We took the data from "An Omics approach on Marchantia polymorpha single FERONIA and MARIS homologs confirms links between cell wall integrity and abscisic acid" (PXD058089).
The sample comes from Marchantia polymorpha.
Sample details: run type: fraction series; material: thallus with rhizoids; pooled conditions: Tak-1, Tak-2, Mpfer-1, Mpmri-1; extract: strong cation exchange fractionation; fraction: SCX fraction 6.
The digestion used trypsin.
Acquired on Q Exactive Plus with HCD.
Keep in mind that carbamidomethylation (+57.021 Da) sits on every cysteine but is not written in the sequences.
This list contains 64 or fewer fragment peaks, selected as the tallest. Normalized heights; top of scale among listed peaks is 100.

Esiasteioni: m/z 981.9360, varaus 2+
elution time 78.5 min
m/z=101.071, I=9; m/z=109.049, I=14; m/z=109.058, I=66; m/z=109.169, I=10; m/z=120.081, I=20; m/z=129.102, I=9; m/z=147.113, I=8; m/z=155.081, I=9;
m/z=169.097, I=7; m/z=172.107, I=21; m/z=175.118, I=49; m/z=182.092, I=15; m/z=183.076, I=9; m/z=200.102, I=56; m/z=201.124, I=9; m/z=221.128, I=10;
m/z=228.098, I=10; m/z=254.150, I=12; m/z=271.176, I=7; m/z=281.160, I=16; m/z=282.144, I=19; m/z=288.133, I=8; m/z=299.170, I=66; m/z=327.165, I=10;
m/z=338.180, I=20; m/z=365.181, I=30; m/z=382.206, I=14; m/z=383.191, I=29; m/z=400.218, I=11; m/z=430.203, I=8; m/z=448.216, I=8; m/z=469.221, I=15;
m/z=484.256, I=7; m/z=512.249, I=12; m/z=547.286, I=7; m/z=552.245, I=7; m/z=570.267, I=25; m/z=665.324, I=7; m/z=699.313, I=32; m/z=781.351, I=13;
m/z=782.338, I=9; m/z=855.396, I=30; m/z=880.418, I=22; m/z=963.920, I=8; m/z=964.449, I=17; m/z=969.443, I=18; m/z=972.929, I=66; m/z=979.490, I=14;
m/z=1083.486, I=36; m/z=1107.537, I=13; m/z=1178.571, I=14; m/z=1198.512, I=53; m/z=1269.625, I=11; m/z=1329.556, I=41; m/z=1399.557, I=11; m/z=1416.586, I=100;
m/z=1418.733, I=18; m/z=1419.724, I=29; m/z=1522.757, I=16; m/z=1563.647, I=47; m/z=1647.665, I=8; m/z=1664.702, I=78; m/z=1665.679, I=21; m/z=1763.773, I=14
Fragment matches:
a1+	101.071
imm. F	120.081
a2+	172.107
y1+	175.118
b2-H2O+	182.092
b2-NH3+	183.076
b2+	200.102
int(VT)	201.124
a3+	271.176
b3-H2O+	281.160
b3-NH3+	282.144
b3+	299.170
y2+	338.180
b4-H2O+	382.206
b4-NH3+	383.191
b4+	400.218
y3+	469.221
b5+	547.286
y4+	570.267
y5+	699.313
y6-NH3+	781.351
y7+	855.396
y8+	969.443
precursor-H2O++	972.929
y9+	1083.486
y10+	1198.512
y11+	1329.556
y12-NH3+	1399.557
y12+	1416.586
y13+	1563.647
y14-NH3+	1647.665
y14+	1664.702
y15+	1763.773
Rank 1: QAVTFSMDNNGVETMYR (99%)
Chemical formula: C82H127N23O29S2
Mass error: -1.9 ppm
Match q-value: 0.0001
Observed mass: 1961.857 Da